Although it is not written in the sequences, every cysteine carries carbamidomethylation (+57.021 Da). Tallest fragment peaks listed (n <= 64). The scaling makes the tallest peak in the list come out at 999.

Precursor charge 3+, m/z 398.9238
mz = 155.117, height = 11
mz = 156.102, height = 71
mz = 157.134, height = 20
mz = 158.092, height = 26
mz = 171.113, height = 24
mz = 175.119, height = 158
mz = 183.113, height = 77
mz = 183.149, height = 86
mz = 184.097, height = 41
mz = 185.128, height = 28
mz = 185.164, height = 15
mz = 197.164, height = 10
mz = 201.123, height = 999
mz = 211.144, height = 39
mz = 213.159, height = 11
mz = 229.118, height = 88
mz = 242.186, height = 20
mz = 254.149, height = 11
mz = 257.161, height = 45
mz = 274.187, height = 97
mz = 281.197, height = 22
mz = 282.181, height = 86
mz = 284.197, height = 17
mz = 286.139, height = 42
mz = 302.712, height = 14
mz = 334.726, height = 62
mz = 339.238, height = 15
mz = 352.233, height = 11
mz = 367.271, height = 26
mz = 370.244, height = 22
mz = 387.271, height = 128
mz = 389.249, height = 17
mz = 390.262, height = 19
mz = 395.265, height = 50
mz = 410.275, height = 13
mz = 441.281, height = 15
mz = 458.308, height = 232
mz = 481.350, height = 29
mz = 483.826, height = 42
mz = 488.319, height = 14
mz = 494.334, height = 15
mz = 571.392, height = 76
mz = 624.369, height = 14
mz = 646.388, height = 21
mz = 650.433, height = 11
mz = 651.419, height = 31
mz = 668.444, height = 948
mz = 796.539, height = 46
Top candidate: DLGLKPIALVR
Reliability: 0.99
Modifications: none
Formula: C55H99N15O14
Theoretical neutral mass: 1193.7496 Da
Matched intensity: 90%
Backbone bonds with an ion: 9 of 10
Taxon: Ruegeria pomeroyi
Observed mass: 1193.750 Da
Order taken from the database: D1-L2
Identified fragments: {"157.134": "int. IA-CO", "158.092": "y1-NH3+", "171.113": "int. LG", "175.119": "y1+", "183.149": "int. PI-CO", "185.128": "int. IA", "185.164": "int. LV-CO", "201.123": "a2+", "211.144": "int. PI", "213.159": "int. LV", "229.118": "b2+", "242.186": "int. LK", "257.161": "y2-NH3+", "274.187": "y2+", "282.181": "int. PIA", "284.197": "int. LGL", "286.139": "b3+", "334.726": "y6++", "339.238": "int. LKP", "370.244": "y3-NH3+", "387.271": "y3+", "390.262": "y7-NH3++", "395.265": "int. PIAL", "410.275": "int. KPIA", "441.281": "y4-NH3+", "458.308": "y4+", "483.826": "y9++", "494.334": "int. PIALV", "571.392": "y5+", "624.369": "b6+", "651.419": "y6-NH3+", "668.444": "y6+", "796.539": "y7+"}

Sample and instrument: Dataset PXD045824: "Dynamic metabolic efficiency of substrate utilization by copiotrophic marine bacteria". Organisms in this study: Alteromonas macleodii and Ruegeria pomeroyi DSS-3. Enzyme used for proteolysis: trypsin. The peptides were measured on Orbitrap Fusion.